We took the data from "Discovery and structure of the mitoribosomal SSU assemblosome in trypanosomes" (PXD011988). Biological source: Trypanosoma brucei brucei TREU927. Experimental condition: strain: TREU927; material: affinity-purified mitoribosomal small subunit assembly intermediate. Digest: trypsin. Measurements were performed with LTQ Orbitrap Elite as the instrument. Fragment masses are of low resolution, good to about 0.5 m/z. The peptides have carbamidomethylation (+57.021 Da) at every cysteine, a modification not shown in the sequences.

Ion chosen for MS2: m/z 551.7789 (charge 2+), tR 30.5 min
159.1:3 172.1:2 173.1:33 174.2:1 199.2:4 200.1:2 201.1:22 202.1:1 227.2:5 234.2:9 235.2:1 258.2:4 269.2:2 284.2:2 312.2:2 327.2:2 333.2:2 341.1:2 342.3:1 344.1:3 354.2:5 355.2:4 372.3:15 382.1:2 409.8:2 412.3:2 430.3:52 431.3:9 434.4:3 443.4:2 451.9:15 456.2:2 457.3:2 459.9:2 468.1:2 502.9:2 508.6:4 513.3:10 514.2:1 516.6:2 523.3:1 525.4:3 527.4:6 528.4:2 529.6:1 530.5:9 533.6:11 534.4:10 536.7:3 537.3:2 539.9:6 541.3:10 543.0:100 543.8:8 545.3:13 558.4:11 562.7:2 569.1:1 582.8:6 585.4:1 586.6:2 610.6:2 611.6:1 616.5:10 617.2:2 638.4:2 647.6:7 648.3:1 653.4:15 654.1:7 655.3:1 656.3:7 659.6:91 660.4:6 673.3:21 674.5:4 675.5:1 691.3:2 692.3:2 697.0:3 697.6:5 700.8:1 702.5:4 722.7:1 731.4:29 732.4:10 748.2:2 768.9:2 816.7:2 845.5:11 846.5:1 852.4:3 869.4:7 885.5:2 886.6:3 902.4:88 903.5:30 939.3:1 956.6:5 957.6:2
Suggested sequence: SLGNWDPVSK (99%)
Calculated mass: 1101.5455 Da; Matched intensity: 61%; Bond coverage: 7 of 9; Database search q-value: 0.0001; Taxon: Trypanosoma brucei; Observed mass: 1101.543 Da; Order not shown by the fragments: S1-L2, P7-V8
Annotated peaks:
543.0 precursor-H2O(2+)
902.4 y8
430.3 y4
173.1 a2
903.5 y8 M+1
731.4 y6
201.1 b2
673.3 b6
451.9 y8(2+)
372.3 b4
545.3 y5
845.5 y7
558.4 b5
732.4 y6 M+1
541.3 b5-NH3
234.2 y2
431.3 y4 M+1
656.3 b6-NH3
869.4 b8
354.2 b4-H2O
956.6 b9
258.2 b3
852.4 b8-NH3
159.1 Imm-W
344.1 a4
885.5 y8-NH3
957.6 b9 M+1
846.5 y7 M+1